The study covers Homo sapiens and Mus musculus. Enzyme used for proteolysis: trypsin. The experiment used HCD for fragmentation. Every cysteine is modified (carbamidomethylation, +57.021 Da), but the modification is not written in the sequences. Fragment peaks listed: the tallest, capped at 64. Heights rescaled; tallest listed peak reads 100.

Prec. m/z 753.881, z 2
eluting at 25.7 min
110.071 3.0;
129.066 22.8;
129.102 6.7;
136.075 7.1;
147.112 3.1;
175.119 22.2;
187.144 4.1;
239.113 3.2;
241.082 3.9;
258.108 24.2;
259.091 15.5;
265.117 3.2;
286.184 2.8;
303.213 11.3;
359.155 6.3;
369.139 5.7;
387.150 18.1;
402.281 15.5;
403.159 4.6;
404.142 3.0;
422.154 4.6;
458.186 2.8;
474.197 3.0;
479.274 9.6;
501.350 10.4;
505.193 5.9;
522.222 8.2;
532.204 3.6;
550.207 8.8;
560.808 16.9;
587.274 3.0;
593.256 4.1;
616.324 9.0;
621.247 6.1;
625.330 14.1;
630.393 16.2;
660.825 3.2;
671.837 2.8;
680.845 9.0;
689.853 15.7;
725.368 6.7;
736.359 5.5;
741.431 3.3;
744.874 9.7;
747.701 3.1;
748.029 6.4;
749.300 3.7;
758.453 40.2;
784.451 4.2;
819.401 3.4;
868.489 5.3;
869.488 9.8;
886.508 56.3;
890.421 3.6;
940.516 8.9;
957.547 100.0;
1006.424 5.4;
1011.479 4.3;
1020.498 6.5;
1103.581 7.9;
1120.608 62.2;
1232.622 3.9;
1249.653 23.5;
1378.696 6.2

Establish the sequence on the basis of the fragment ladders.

Precursor (2+) at m/z 753.881: neutral mass 1505.747 Da.

y ladder, starting at 19.018 for water plus a proton, read from the C-terminus:
y1 175.119: +156.101 = R
y2 303.213: +128.094 = K
y3 402.281: +99.068 = V
y4 501.350: +99.069 = V
y5 630.393: +129.043 = E
y6 758.453: +128.060 = Q
y7 886.508: +128.055 = Q
y8 957.547: +71.039 = A
y9 1120.608: +163.061 = Y
y10 1249.653: +129.045 = E
y11 1378.696: +129.043 = E
End of the y ladder to MH+: 128.06 = possibly Q, or A + G (order not shown)

The b ladder begins at 1.007 (a proton) and is read from the N-terminus:
b(n) 129.066: +128.059 = possibly Q, or A + G (order not shown)
b(n) 258.108: +129.042 = E
b(n) 387.150: +129.042 = E
b(n) 621.247: +234.097 = possibly A + Y, or F + S, or H + P (order not shown)

Partial sequence: {128.059}EEYAQQEVVKR.

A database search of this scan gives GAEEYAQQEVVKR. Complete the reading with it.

Gap 128.059 -> GA (128.059)
The peptide's calculated mass is 1505.747 Da.

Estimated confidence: secure
Annotated peaks: {"y1": 175.119, "y2": 303.213, "y3": 402.281, "y4": 501.350, "y5": 630.393, "y6": 758.453, "y7": 886.508, "y8": 957.547, "y8²⁺": 479.274, "y9": 1120.608, "y9²⁺": 560.808, "y10": 1249.653, "y10²⁺": 625.330, "y11": 1378.696, "y11²⁺": 689.853, "y12²⁺": 725.368, "b2": 129.066, "b3": 258.108, "b4": 387.150, "b6": 621.247, "y2-NH3": 286.184, "y6-NH3": 741.431, "y7-NH3": 869.488, "y8-NH3": 940.516, "y9-NH3": 1103.581, "y10-NH3": 1232.622, "y10-H2O²⁺": 616.324, "y11-H2O²⁺": 680.845, "b4-H2O": 369.139, "b5-H2O": 532.204, "a4": 359.155, "a6": 593.256, "precursor-H2O²⁺": 744.874, "internal-EE-H2O": 241.082, "internal-EE": 259.091, "internal-EEY-H2O": 404.142, "internal-EEY": 422.154, "imm(Y)": 136.075}